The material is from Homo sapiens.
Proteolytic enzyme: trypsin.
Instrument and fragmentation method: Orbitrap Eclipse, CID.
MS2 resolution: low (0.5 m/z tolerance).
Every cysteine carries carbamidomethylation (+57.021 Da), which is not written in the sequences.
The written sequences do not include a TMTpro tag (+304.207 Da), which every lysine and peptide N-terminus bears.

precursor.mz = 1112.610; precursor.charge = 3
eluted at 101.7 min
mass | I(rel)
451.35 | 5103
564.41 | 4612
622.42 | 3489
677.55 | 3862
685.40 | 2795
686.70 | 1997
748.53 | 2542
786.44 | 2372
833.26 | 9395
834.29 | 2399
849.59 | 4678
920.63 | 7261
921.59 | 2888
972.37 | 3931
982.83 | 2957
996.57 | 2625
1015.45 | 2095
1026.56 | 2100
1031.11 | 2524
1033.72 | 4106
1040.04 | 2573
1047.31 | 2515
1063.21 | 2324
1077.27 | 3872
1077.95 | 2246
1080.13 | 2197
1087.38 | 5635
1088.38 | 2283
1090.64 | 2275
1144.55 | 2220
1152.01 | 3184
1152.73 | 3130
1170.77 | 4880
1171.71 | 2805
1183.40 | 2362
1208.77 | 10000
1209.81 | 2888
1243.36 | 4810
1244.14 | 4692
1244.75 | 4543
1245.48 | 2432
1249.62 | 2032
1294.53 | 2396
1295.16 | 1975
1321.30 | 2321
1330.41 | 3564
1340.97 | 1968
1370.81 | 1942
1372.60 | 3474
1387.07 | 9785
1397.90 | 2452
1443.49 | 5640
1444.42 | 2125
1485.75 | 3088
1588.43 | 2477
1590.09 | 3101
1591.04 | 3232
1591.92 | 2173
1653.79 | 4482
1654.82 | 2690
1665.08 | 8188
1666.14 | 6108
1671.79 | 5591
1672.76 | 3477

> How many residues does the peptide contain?
The peptide has 27 residues.

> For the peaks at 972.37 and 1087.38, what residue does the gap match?
With a residue mass of 115.03, aspartate (D) matches the gap of 115.01.

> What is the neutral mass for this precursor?
3334.808 Da, calculated as (m/z − 1.00728) × 3.

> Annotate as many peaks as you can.
y(1) +K	451.35
y(2) +L	564.41
y(3) +I	677.55
y(4) +A	748.53
y(5) +T	849.59
y(6) +A	920.63
y(7) +L	1033.72
y(8) +H	1170.77
y(10) +AV	1340.97
y(11) +G	1397.90
y(14) +PVA	1665.08
y(14) 2+	833.26
y(17) 2+ +ISV	982.83
y(18) 2+ +E	1047.31
b(3) +CGY	685.40
b(4) +T	786.44
b(6) +GE	972.37
b(7) +D	1087.38
b(8) +G	1144.55
b(10) +VE	1372.60
b(11) +I	1485.75
b(13) +SV	1671.79
b(20) 2+	1152.01
b(21) 2+ +L	1208.77
b(23) 2+ +AT	1294.53
b(24) 2+ +A	1330.41
b(25) 2+ +I	1387.07
b(26) 2+ +L	1443.49
b(24)-H2O 2+	1321.30
y(6) iso1	921.59
b(7) iso1	1088.38
y(8) iso1	1171.71
y(14) iso1	1666.14
b(13) iso1	1672.76

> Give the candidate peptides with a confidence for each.
CGYTGEDGVEISVPVAGAVHLATAILK (firm)